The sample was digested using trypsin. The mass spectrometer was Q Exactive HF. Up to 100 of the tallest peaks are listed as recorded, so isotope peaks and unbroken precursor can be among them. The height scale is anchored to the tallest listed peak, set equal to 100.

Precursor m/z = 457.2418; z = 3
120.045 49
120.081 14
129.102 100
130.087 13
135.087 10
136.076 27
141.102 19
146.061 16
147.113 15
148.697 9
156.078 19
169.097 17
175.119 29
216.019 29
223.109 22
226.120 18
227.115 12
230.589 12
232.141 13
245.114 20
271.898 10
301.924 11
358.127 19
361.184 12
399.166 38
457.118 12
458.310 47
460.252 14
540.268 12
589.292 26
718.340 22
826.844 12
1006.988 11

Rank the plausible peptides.
APAGLNKEEVEGR (prob. 99%)

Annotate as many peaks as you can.
141.102 a2; 169.097 b2; 175.119 y1; 226.120 internal PAG; 232.141 y2; 361.184 y3; 460.252 y4; 589.292 y5; 718.340 y6

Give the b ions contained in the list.
b2.

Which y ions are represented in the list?
y1, y2, y3, y4, y5 and y6.

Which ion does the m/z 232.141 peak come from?
That's y2 at m/z 232.141, in other words the last 2 residues (GR), charge 1+.